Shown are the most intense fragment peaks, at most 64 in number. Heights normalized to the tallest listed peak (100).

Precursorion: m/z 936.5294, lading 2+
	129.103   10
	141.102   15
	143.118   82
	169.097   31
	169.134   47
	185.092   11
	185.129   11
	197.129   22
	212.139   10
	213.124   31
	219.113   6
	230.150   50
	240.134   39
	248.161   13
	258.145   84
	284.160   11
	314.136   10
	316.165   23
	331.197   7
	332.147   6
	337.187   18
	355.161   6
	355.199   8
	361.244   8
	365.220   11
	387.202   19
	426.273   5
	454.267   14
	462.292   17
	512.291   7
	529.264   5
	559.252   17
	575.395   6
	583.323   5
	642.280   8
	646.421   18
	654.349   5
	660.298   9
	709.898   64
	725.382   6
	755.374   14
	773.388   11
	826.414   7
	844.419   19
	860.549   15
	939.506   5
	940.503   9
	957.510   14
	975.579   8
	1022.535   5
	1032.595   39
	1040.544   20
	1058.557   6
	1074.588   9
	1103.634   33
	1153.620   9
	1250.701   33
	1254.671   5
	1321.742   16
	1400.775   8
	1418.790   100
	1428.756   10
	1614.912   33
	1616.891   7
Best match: (+57.02)-ISPVPAFAGDTIALTITK
Est. probability: 75%
Peak identities:
	129.103   10 y1-H2O
	141.102   15 int PA-CO
	143.118   82 a1
	169.097   31 int PA
	169.134   47 int PV-CO
	185.092   11 int SP
	185.129   11 int IA
	197.129   22 int PV
	212.139   10 unassigned
	213.124   31 unassigned
	219.113   6 int AF
	230.150   50 a2
	240.134   39 b2-H2O
	248.161   13 y2
	258.145   84 b2
	284.160   11 int SPV
	314.136   10 unassigned
	316.165   23 int PAF
	331.197   7 unassigned
	332.147   6 unassigned
	337.187   18 b3-H2O
	355.161   6 unassigned
	355.199   8 b3
	361.244   8 y3
	365.220   11 int PVPA
	387.202   19 int PAFA
	426.273   5 a4
	454.267   14 b4
	462.292   17 y4
	512.291   7 int PVPAF
	529.264   5 unassigned
	559.252   17 int PAFAGD
	575.395   6 unassigned
	583.323   5 int PVPAFA
	642.280   8 unassigned
	646.421   18 y6
	654.349   5 unassigned
	660.298   9 unassigned
	709.898   64 y14++
	725.382   6 unassigned
	755.374   14 unassigned
	773.388   11 unassigned
	826.414   7 unassigned
	844.419   19 unassigned
	860.549   15 y8
	939.506   5 unassigned
	940.503   9 unassigned
	957.510   14 unassigned
	975.579   8 y9
	1022.535   5 unassigned
	1032.595   39 y10
	1040.544   20 unassigned
	1058.557   6 unassigned
	1074.588   9 unassigned
	1103.634   33 y11
	1153.620   9 unassigned
	1250.701   33 y12
	1254.671   5 unassigned
	1321.742   16 y13
	1400.775   8 y14-H2O
	1418.790   100 y14
	1428.756   10 unassigned
	1614.912   33 y16
	1616.891   7 unassigned

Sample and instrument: The sample comes from Sus scrofa domesticus. Sample conditions: material: decellularized heart extracellular matrix hydrogel. The digesting enzyme was trypsin. Acquired on Q Exactive HF with HCD.